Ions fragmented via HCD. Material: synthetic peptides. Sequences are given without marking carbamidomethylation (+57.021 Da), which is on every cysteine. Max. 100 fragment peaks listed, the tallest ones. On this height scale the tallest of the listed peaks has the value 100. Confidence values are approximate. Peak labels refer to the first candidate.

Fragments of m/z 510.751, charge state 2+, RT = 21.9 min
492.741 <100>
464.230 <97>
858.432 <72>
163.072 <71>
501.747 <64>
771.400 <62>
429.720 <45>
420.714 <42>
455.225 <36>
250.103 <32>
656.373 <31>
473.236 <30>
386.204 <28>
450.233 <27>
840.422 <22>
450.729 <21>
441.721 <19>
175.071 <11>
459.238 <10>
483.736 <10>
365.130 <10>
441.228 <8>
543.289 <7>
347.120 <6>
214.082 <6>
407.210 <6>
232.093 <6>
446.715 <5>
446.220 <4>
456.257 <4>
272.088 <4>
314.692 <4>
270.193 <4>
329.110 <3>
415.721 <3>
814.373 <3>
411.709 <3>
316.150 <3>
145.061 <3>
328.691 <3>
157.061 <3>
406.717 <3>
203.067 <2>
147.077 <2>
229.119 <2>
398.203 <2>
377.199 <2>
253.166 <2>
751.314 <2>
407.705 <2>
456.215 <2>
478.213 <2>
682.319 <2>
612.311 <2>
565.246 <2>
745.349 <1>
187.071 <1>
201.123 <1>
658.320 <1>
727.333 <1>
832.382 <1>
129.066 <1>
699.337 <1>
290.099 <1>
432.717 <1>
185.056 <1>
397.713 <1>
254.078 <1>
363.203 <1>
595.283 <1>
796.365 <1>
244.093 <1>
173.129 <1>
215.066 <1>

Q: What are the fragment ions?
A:
b9-H2O 2+: 464.230
b8: 858.432
y2: 163.072
precursor-H2O 2+: 501.747
b7: 771.400
b8 2+: 429.720
b8-H2O 2+: 420.714
y3: 250.103
b6: 656.373
b9 2+: 473.236
b7 2+: 386.204
b8-H2O: 840.422
int. SS: 175.071
y4: 365.130
b5: 543.289
y4-H2O: 347.120
y3-H2O: 232.093
b4: 456.257
int. DSS-H2O: 272.088
b2: 270.193
int. DSL: 316.150
y2-H2O: 145.061
b6 2+: 328.691
int. SS-H2O: 157.061
int. DS: 203.067
int. SS-CO: 147.077
int. LD: 229.119
b7-H2O 2+: 377.199
b2-NH3: 253.166
y8: 751.314
y5: 478.213
y6: 565.246
int. AD: 187.071
int. SL: 201.123
int. DSS: 290.099
int. DS-H2O: 185.056
int. SL-CO: 173.129

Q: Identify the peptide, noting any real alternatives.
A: LRADSLDSSG [99%]

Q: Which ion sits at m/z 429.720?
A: m/z 429.720 is b8 2+: the first 8 residues (LRADSLDS), charge 2+.

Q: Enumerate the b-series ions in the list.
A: b2, b4, b5, b6, b7, b8 and b9.